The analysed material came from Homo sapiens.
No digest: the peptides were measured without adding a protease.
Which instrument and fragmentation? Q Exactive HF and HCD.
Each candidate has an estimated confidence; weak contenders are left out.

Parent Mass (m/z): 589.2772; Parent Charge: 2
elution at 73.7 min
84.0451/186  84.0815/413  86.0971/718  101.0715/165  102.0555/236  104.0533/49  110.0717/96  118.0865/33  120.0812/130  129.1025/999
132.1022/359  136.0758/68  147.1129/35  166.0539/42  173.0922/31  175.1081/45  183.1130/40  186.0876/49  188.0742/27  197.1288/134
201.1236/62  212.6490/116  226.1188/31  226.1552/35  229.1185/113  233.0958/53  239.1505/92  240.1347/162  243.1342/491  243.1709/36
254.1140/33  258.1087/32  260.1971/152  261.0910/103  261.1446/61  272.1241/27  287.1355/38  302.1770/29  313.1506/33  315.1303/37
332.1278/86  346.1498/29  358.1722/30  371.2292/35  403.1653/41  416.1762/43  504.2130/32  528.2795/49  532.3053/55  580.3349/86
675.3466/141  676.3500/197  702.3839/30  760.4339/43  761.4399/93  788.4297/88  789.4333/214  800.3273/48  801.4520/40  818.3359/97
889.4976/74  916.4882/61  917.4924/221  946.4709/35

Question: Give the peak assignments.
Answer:
mz,ion
132.10,y1
261.14,y2
261.09,b2
332.13,b3
403.17,b4
504.21,b5
818.34,b8
243.13,y2-H2O
800.33,b8-H2O
233.10,a2
254.11,internal EAA-H2O
272.12,internal EAA
287.14,internal TGQ
315.13,internal GQE
358.17,internal ATGQ
416.18,internal TGQE
84.05,Imm-E-H2O
86.10,Imm-L/I
101.07,Imm-Q
102.06,Imm-E
104.05,Imm-M

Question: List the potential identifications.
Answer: MEAATGQEVEL
Reliability: 0.99
Next best: none found
Probably mixed in: REELFIQKL [z=2] - y2 260.20, b4 528.28, b5 675.35, b6 788.43, b7 916.49